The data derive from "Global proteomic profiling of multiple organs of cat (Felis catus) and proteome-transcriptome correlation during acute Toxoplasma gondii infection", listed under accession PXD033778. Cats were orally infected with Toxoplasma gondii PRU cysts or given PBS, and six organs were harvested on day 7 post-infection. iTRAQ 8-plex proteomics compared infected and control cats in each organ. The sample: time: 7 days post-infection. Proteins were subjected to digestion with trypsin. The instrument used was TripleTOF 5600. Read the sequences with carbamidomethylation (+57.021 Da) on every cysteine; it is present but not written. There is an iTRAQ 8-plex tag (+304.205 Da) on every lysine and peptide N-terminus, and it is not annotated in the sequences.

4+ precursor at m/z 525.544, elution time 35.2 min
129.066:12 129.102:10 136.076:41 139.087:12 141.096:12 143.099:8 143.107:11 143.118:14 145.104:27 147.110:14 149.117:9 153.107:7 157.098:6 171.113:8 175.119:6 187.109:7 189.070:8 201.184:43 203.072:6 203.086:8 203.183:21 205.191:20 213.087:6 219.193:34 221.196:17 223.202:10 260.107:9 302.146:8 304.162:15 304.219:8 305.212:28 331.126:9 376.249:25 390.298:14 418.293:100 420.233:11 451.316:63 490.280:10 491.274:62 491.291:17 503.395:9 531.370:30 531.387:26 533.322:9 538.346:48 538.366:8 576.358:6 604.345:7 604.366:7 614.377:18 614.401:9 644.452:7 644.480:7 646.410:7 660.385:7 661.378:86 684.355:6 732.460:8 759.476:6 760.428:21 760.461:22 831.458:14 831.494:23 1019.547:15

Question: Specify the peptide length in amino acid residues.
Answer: Its length is 16 residues.

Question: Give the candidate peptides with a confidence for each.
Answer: ADIGVAMGIAGSDVSK
Probability: 0.99
Other contenders: none found

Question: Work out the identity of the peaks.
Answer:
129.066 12 unknown
129.102 10 unknown
136.076 41 unknown
139.087 12 unknown
141.096 12 unknown
143.099 8 unknown
143.107 11 unknown
143.118 14 unknown
145.104 27 unknown
147.110 14 unknown
149.117 9 unknown
153.107 7 unknown
157.098 6 unknown
171.113 8 unknown
175.119 6 unknown
187.109 7 unknown
189.070 8 unknown
201.184 43 unknown
203.072 6 unknown
203.086 8 unknown
203.183 21 unknown
205.191 20 unknown
213.087 6 unknown
219.193 34 unknown
221.196 17 unknown
223.202 10 unknown
260.107 9 int AMG
302.146 8 unknown
304.162 15 unknown
304.219 8 unknown
305.212 28 tag ion
331.126 9 int AGSD
376.249 25 b1
390.298 14 unknown
418.293 100 unknown
420.233 11 unknown
451.316 63 y1
490.280 10 unknown
491.274 62 b2
491.291 17 unknown
503.395 9 unknown
531.370 30 unknown
531.387 26 unknown
533.322 9 unknown
538.346 48 y2
538.366 8 unknown
576.358 6 a3
604.345 7 unknown
604.366 7 b3
614.377 18 unknown
614.401 9 unknown
644.452 7 unknown
644.480 7 unknown
646.410 7 unknown
660.385 7 unknown
661.378 86 b4
684.355 6 unknown
732.460 8 unknown
759.476 6 unknown
760.428 21 unknown
760.461 22 b5
831.458 14 unknown
831.494 23 b6
1019.547 15 b8